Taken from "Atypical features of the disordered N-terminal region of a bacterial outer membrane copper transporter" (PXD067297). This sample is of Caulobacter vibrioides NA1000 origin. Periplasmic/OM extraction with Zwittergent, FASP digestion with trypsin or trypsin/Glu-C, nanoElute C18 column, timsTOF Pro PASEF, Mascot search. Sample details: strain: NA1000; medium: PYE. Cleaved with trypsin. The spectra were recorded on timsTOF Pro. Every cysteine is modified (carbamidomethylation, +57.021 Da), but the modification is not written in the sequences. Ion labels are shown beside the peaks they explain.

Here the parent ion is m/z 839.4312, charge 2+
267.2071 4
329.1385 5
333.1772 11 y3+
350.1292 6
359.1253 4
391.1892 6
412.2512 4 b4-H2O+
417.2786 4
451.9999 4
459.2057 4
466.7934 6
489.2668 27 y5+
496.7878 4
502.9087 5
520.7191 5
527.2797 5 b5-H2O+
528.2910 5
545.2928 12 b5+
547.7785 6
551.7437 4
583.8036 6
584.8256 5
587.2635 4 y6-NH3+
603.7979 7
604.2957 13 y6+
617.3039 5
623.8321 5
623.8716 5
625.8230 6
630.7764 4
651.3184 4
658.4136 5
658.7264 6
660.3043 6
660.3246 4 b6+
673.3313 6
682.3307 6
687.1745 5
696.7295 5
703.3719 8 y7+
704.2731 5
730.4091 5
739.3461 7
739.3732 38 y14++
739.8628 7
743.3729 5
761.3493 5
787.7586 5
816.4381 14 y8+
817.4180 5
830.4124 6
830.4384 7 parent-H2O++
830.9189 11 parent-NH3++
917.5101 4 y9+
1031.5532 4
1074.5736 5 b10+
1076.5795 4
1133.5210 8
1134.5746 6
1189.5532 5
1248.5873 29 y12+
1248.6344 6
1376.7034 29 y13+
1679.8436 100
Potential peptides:
1. SITKDDTTIVDGVGEK, near certain
PTMs: none; Elemental formula: C70H120N18O29; Calculated monoisotopic mass: 1676.8469 Da; Explained intensity: 40%; Bonds covered: 11 of 15; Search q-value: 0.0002; Precursor neutral mass: 1676.848 Da; Order not shown by the fragments: S1-I2, G12-V13, G14-K16